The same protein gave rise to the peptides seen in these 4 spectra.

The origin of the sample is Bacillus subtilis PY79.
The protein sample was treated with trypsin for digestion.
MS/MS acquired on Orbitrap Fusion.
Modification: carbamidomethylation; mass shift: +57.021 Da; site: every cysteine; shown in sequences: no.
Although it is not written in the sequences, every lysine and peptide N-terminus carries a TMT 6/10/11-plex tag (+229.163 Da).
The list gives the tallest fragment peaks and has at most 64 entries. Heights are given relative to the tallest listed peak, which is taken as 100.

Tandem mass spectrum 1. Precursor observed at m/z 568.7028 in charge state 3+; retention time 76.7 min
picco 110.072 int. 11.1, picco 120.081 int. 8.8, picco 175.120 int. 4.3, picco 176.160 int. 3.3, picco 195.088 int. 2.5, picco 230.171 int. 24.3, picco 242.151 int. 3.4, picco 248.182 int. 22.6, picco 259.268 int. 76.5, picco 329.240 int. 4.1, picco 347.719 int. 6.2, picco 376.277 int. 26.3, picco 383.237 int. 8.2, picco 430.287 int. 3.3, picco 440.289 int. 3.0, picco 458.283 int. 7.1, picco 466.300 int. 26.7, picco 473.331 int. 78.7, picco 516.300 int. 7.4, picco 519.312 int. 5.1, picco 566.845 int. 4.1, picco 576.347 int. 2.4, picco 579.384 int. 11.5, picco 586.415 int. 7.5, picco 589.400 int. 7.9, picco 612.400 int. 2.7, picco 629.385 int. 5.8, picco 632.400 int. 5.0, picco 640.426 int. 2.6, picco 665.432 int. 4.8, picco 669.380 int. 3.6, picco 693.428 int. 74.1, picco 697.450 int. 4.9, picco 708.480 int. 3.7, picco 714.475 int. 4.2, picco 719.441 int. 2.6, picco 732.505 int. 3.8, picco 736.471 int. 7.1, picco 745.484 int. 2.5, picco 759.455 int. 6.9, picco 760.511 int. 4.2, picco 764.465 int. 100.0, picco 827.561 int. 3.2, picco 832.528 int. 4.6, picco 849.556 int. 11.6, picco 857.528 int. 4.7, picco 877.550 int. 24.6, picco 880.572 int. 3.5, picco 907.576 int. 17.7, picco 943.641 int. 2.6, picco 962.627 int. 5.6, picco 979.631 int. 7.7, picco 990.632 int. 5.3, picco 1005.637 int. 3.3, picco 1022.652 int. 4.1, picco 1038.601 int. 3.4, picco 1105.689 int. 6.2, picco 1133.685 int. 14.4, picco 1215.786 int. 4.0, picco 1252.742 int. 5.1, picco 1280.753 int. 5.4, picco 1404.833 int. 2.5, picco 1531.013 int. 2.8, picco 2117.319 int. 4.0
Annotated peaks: 376.277 y1+, 473.331 y2+, 586.415 y3+, 714.475 y4+, 827.561 y5+, 329.240 b1+, 466.300 b2+, 579.384 b3+, 693.428 b4+, 764.465 b5+, 877.550 b6+, 990.632 b7+, 697.450 y4-NH3+, 665.432 a4+, 736.471 a5+, 849.556 a6+, 242.151 int. LQ, 110.072 Imm-H, 230.171 intact tag
Proposed peptide: VHINALLQLPK
Assignment confidence: 99%

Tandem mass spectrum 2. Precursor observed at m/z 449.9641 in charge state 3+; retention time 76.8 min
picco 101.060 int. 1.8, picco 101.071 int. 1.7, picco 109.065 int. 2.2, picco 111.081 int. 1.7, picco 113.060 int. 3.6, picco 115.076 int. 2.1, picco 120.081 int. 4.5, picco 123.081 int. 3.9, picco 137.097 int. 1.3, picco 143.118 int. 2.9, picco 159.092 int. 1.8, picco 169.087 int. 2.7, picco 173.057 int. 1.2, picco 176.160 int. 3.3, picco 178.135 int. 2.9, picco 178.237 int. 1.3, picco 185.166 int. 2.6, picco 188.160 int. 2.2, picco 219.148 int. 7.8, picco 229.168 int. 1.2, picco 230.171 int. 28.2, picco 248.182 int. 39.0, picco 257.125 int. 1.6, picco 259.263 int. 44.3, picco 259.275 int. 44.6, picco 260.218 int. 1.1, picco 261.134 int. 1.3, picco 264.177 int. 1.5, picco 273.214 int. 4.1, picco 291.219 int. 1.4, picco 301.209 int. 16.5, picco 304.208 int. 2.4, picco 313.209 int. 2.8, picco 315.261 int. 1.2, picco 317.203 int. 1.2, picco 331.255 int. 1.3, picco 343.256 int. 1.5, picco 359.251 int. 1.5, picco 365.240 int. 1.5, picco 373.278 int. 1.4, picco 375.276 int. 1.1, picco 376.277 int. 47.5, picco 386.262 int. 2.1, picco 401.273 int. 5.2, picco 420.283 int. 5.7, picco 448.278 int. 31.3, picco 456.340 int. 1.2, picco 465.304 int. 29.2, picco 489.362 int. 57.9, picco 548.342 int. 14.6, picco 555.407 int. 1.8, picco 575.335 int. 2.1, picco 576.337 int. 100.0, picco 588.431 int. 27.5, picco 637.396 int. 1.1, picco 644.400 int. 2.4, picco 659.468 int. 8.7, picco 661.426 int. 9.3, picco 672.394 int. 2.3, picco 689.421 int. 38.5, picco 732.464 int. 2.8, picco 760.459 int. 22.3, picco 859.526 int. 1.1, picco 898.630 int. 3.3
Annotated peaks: 376.277 y1+, 489.362 y2+, 588.431 y3+, 659.468 y4+, 301.209 b1+, 448.278 b2+, 576.337 b3+, 689.421 b4+, 760.459 b5+, 859.526 b6+, 359.251 y1-NH3+, 672.394 b4-NH3+, 273.214 a1+, 420.283 a2+, 548.342 a3+, 661.426 a4+, 732.464 a5+, 101.071 Imm-Q, 120.081 Imm-F, 230.171 intact tag
Proposed peptide: AFQLAVLK
Assignment confidence: 99%

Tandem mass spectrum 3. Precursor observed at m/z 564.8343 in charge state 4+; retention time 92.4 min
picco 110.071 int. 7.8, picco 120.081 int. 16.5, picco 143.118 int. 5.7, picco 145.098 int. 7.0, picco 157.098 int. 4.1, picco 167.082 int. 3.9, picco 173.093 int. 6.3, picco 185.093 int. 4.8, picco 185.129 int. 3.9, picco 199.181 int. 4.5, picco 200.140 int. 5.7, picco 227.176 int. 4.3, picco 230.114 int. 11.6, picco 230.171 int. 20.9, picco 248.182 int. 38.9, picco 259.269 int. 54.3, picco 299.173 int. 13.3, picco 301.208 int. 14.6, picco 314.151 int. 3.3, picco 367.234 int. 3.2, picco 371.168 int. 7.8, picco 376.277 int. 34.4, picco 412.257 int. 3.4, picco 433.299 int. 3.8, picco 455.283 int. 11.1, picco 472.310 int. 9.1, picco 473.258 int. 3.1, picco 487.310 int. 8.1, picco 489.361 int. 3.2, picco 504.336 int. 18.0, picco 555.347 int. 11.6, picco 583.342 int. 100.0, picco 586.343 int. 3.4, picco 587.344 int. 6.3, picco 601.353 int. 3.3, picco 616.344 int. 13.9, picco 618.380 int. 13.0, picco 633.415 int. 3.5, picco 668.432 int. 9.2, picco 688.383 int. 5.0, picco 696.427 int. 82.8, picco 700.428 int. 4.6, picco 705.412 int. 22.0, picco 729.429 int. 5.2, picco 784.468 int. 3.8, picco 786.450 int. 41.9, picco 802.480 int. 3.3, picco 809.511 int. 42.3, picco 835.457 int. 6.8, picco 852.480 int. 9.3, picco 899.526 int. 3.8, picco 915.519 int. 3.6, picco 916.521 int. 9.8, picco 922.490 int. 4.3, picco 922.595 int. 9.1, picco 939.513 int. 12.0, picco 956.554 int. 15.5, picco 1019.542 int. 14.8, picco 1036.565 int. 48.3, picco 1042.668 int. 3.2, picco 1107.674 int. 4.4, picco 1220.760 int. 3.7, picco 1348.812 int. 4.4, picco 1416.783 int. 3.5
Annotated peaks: 376.277 y1+, 504.336 y2+, 618.380 y3+, 705.412 y4+, 852.480 y5+, 939.513 y6+, 1036.565 y7+, 301.208 b1+, 455.283 b3+, 583.342 b4+, 696.427 b5+, 809.511 b6+, 922.595 b7+, 1107.674 b9+, 1220.760 b10+, 487.310 y2-NH3+, 601.353 y3-NH3+, 688.383 y4-NH3+, 835.457 y5-NH3+, 922.490 y6-NH3+, 1019.542 y7-NH3+, 555.347 a4+, 668.432 a5+, 157.098 int. PS-CO, 167.082 int. PS-H2O, 185.093 int. PS, 185.129 int. LA, 199.181 int. IL-CO, 227.176 int. IL, 299.173 int. GQI, 412.257 int. GQIL, 120.081 Imm-F, 230.171 intact tag
Proposed peptide: APGQILLANLPSFSNQK
Assignment confidence: 99%

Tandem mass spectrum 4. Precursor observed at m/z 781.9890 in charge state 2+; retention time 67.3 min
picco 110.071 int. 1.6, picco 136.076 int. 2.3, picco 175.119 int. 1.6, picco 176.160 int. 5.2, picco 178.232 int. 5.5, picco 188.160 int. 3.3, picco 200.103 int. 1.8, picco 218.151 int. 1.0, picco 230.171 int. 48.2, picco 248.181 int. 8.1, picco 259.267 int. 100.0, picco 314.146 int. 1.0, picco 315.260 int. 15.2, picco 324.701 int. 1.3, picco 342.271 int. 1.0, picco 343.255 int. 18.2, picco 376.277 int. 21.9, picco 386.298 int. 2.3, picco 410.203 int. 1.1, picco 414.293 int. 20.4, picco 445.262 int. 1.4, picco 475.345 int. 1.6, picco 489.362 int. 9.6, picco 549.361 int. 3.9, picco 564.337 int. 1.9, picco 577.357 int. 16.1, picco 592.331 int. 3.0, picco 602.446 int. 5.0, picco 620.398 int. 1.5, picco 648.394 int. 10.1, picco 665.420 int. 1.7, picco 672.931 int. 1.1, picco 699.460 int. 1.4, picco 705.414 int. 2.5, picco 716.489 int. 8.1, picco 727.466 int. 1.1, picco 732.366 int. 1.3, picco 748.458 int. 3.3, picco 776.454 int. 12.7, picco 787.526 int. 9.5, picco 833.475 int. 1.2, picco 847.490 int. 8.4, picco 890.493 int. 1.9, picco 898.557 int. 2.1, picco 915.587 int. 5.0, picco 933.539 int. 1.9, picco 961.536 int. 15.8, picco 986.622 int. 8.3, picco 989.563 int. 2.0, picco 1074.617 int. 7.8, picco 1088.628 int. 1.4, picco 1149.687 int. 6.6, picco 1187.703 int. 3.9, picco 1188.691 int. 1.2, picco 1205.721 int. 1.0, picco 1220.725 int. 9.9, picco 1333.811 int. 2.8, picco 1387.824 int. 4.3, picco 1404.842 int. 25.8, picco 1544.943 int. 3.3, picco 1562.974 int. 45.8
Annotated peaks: 376.277 y1+, 489.362 y2+, 602.446 y3+, 716.489 y4+, 787.526 y5+, 915.587 y6+, 986.622 y7+, 1149.687 y8+, 1220.725 y9+, 343.255 b1+, 414.293 b2+, 577.357 b3+, 648.394 b4+, 776.454 b5+, 847.490 b6+, 961.536 b7+, 1074.617 b8+, 1187.703 b9+, 699.460 y4-NH3+, 898.557 y6-NH3+, 315.260 a1+, 386.298 a2+, 549.361 a3+, 620.398 a4+, 748.458 a5+, 933.539 a7+, 1562.974 parent+, 200.103 int. AQ, 314.146 int. QAN, 136.076 Imm-Y, 230.171 intact tag
Proposed peptide: IAYAQANLLK
Assignment confidence: 99%

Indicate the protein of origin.
Uncharacterized protein YtxK (ytxK, P37876).

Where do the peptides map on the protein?
AFQLAVLK (78-85), IAYAQANLLK (159-168), VHINALLQLPK (262-272), APGQILLANLPSFSNQK (296-312).

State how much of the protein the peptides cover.
46 of 329 amino acid residues (14%).